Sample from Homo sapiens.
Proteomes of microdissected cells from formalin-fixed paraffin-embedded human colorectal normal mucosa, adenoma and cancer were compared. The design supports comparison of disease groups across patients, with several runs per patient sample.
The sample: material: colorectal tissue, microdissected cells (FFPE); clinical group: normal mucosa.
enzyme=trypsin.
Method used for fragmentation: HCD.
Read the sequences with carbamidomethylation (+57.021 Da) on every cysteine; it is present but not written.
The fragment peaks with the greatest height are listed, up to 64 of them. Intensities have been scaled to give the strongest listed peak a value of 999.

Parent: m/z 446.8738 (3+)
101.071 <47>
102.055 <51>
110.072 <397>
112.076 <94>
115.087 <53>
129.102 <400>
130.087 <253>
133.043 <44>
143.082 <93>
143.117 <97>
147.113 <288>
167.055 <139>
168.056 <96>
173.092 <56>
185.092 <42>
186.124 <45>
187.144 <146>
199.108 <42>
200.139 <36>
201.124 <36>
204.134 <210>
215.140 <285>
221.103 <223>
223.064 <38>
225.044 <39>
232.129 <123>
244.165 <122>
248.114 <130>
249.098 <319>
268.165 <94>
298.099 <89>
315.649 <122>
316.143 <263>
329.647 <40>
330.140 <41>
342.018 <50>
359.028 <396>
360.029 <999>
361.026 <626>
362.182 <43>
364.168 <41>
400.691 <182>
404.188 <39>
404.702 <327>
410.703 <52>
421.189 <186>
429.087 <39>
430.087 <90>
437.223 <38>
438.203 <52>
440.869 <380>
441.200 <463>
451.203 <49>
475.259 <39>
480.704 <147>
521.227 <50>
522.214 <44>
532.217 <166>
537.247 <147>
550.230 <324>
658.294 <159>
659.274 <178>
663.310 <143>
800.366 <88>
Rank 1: QHICHIQ(+0.98)GCGK
Reliability: 0.80
Could also be: QHICHIEGCGK, probability 0.15
Another sequence also explains some of the peaks.
Annotation (top candidate): 101.071 a1, 110.072 immonium H, 129.102 y1-H2O, 130.087 y1-NH3, 133.043 immonium C(cam), 147.113 y1, 186.124 y2-H2O, 204.134 y2, 248.114 b2-H2O, 249.098 b2-NH3, 298.099 internal-CH, 329.647 b5-H2O^2, 330.140 b5-NH3^2, 362.182 b3-NH3, 364.168 y3, 400.691 y7^2, 404.188 y10^3, 421.189 y4, 440.869 parent-H2O^3, 441.200 parent-NH3^3, 451.203 b7-NH3^2, 480.704 y8^2, 521.227 b4-H2O, 522.214 b4-NH3, 537.247 y9^2, 550.230 y5, 658.294 b5-H2O, 659.274 b5-NH3, 663.310 y6, 800.366 y7